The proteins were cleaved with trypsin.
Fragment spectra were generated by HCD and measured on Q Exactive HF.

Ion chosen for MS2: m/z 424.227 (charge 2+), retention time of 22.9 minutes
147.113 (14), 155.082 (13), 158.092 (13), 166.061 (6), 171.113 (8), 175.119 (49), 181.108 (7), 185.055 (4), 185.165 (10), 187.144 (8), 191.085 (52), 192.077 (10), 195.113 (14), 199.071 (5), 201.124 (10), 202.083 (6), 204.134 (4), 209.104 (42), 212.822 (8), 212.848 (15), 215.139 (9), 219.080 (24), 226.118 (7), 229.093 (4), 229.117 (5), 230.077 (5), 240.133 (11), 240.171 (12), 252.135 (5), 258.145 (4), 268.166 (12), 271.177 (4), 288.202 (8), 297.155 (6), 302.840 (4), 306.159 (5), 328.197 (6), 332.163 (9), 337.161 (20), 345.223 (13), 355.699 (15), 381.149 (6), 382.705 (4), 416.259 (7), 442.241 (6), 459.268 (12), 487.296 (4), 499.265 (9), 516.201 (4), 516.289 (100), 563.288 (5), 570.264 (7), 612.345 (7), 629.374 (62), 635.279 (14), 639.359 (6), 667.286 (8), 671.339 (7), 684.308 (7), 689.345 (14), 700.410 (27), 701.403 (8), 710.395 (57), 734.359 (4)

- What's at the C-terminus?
  R, that is, arginine.

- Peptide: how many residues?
  Number of residues: 8.

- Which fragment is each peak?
  175.119 [y1 +R], 288.202 [y2 +L], 345.223 [y3 +G], 459.268 [y4 +N], 516.289 [y5 +G], 629.374 [y6 +L], 700.410 [y7 +A], 219.080 [b2 +M(+15.99)A], 332.163 [b3 +L], 158.092 [y1-NH3], 271.177 [y2-NH3], 328.197 [y3-NH3], 442.241 [y4-NH3], 499.265 [y5-NH3], 612.345 [y6-NH3], 155.082 [b2-CH4SO], 268.166 [b3-CH4SO], 191.085 [a2], 171.113 [internal LG], 229.093 [internal GNG]

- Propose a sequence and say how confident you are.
  M(+15.99)ALGNGLR
Confidence: 99%

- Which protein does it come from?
  Long-chain fatty acid transport protein 4 (SLC27A4, Q6P1M0), residues 357 to 364.